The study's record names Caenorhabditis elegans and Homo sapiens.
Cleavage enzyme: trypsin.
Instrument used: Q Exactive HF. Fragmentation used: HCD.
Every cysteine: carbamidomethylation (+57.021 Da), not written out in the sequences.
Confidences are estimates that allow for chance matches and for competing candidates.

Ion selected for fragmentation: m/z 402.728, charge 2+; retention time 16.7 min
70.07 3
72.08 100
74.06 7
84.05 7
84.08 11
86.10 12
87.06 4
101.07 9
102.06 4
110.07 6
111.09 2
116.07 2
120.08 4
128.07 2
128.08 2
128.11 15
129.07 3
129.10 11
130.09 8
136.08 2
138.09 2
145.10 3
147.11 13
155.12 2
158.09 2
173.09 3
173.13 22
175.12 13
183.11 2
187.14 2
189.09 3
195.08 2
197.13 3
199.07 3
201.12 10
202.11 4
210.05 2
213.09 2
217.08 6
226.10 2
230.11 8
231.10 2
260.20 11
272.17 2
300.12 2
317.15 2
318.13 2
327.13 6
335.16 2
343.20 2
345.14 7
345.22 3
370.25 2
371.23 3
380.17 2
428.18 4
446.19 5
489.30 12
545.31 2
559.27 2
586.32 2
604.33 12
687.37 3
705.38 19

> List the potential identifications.
VTDTQLK (0.99)

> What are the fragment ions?
147.11 y1 +K, 260.20 y2 +L, 489.30 y4 +TQ, 604.33 y5 +D, 705.38 y6 +T, 201.12 b2 +VT, 129.10 y1-H2O, 130.09 y1-NH3, 370.25 y3-H2O, 371.23 y3-NH3, 586.32 y5-H2O, 687.37 y6-H2O, 183.11 b2-H2O, 173.13 a2, 189.09 internal TD-CO, 199.07 internal TD-H2O, 217.08 internal TD, 230.11 internal TQ, 300.12 internal TDT-H2O, 318.13 internal TDT, 327.13 internal DTQ-H2O, 343.20 internal TQL, 345.14 internal DTQ, 446.19 internal TDTQ, 72.08 imm. V, 74.06 imm. T, 84.05 imm. Q-NH3, 84.08 imm. K-NH3, 86.10 imm. L/I, 101.07 imm. Q

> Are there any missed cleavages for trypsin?
None.

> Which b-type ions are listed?
b2.